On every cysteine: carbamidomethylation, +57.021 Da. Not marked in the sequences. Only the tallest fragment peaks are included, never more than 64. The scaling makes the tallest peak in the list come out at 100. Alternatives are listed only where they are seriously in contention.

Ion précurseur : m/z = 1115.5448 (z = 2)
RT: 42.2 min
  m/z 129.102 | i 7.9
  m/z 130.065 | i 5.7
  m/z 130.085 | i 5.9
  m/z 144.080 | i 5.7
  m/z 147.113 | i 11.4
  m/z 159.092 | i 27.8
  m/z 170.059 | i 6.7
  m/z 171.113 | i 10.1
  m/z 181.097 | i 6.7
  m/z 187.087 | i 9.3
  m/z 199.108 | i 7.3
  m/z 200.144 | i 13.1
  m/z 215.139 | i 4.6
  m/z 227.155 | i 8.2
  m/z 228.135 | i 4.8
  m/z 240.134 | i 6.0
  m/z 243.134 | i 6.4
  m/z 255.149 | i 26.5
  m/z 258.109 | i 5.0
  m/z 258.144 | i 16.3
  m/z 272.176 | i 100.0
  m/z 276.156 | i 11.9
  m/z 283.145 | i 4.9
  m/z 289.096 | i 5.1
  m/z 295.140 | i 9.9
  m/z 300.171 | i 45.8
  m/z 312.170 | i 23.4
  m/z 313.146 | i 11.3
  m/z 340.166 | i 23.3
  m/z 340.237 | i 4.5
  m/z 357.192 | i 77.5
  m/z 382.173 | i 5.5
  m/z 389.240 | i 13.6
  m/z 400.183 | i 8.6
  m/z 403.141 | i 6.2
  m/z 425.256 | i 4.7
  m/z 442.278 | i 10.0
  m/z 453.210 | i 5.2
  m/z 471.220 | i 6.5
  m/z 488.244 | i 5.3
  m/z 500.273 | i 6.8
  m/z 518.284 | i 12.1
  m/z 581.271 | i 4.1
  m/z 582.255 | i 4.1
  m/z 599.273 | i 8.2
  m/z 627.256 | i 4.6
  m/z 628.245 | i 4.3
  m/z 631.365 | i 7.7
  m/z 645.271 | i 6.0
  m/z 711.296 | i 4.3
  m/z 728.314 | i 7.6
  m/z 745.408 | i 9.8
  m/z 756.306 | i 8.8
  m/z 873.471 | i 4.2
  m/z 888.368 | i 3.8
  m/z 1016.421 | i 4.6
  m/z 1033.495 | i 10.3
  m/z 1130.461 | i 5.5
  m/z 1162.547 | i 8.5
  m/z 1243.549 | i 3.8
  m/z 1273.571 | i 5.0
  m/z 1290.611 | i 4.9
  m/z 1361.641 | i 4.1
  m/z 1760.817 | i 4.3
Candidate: WIGLPTNSAQECQNLEIEK, almost certain, 99%
Elemental formula: C96H152N26O33S; Calculated monoisotopic mass: 2229.0736 Da; Error: +0.7 ppm; Bond coverage: 14 of 18; Observed mass: 2229.075 Da
Peak assignments: y1 +K 147.113; y2 +E 276.156; y3 +I 389.240; y4 +E 518.284; y5 +L 631.365; y6 +N 745.408; y7 +Q 873.471; y8 +C 1033.495; y9 +E 1162.547; y10 +Q 1290.611; y11 +A 1361.641; y15 1760.817; b2 +WI 300.171; b3 +G 357.192; y1-H2O 129.102; y1-NH3 130.085; y2-H2O 258.144; y4-H2O 500.273; y10-NH3 1273.571; a2 272.176; int. IG 171.113; int. PT-H2O 181.097; int. PT 199.108; int. LE-CO 215.139; int. NL 228.135; int. LE 243.134; int. QE 258.109; int. CQ 289.096; int. PTNS 400.183; int. CQN 403.141; int. PTNSA 471.220; Imm-W 159.092

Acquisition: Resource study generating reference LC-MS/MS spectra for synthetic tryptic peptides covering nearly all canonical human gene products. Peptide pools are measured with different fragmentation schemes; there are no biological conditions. Fragmentation was done with HCD. The peptides are synthetic standards.